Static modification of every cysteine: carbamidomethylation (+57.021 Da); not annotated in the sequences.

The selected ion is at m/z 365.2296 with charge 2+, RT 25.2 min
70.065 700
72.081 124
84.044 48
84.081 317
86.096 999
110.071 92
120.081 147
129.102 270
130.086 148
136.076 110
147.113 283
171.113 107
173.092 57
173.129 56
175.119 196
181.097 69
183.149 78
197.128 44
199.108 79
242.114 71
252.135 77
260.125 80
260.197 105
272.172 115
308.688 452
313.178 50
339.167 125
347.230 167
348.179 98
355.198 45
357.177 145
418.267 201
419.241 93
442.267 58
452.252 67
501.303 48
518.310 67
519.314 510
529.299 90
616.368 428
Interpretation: LPTASLK
Confidence: 0.99
PTMs: none; Formula: C33H60N8O10; Explained intensity: 77%; Bonds covered: 6 of 6; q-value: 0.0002; Organism: Toxoplasma gondii; Measured neutral mass: 728.445 Da; Residues whose order the peaks leave open: none
Assigned peaks:
70.065,imm(P)
84.081,imm(K-NH3)
86.096,imm(L/I)
129.102,y1-H2O
130.086,y1-NH3
147.113,y1
171.113,internal-PT-CO
173.092,internal-TA
181.097,internal-PT-H2O
183.149,a2
199.108,internal-PT
242.114,internal-TAS-H2O
260.125,internal-TAS
260.197,y2
308.688,y6++
347.230,y3
357.177,internal-PTAS
418.267,y4
452.252,b5-H2O
501.303,y5-H2O
519.314,y5
616.368,y6

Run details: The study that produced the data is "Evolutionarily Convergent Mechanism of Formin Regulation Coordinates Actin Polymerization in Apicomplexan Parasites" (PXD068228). Taxon: Toxoplasma gondii ME49. Recorded for this sample: strain: ME49; extract: in-gel tryptic digest. Enzyme used for proteolysis: trypsin. Tandem mass spectra were obtained on Orbitrap Eclipse.